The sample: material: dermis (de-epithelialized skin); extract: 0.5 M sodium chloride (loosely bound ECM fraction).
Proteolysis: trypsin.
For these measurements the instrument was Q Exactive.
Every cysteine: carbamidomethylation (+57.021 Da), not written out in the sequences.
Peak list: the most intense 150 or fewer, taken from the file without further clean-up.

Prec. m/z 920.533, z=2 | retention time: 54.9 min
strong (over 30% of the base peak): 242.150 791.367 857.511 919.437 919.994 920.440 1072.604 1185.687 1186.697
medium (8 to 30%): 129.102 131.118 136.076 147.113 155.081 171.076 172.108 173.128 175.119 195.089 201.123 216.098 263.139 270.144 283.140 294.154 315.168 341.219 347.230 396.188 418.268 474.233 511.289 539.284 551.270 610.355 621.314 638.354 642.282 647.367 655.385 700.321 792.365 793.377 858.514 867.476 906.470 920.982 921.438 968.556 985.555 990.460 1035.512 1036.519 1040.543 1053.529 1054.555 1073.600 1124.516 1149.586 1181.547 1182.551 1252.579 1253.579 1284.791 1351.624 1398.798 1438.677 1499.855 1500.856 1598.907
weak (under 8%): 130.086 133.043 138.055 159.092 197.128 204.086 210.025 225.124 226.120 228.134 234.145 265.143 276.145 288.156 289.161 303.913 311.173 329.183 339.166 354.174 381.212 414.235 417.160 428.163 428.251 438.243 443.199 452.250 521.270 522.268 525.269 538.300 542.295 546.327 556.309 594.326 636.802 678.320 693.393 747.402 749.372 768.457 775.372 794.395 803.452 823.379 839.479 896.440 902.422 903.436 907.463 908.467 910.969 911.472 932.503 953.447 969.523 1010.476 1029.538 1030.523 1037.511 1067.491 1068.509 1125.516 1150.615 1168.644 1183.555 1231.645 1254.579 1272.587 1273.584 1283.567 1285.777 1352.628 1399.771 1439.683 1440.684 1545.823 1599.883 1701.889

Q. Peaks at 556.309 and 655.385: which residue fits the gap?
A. The distance between the peaks is 99.076, which fits the residue mass of valine (V), 99.068.

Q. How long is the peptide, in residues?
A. It has 17 residues.

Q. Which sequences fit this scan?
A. LQVTNVLSQPLTQATVK - 99%

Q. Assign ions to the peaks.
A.
857.511 y8
242.150 b2
1185.687 y11
1072.604 y10
1186.697 y11 iso1
858.514 y8 iso1
1073.600 y10 iso1
1499.855 y14
341.219 b3
315.168 int(VTN)
1398.798 y13
1500.856 y14 iso1
655.385 b6
129.102 y1-H2O
347.230 y3
638.354 b6-NH3
147.113 y1
968.556 y9-NH3
1598.907 y15
418.268 y4
985.555 y9
511.289 int(PLTQA)
539.284 b5-NH3
647.367 y6
329.183 int(QVT)
414.235 int(VTNV)
428.251 int(TNVL)
556.309 b5
225.124 b2-NH3
311.173 int(QVT-H2O)
130.086 y1-NH3
768.457 b7
546.327 y5
538.300 b5-H2O
1168.644 y11-NH3

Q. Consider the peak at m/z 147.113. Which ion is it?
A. The ion at m/z 147.113 is y1, corresponding to the last residue (K), charge 1+.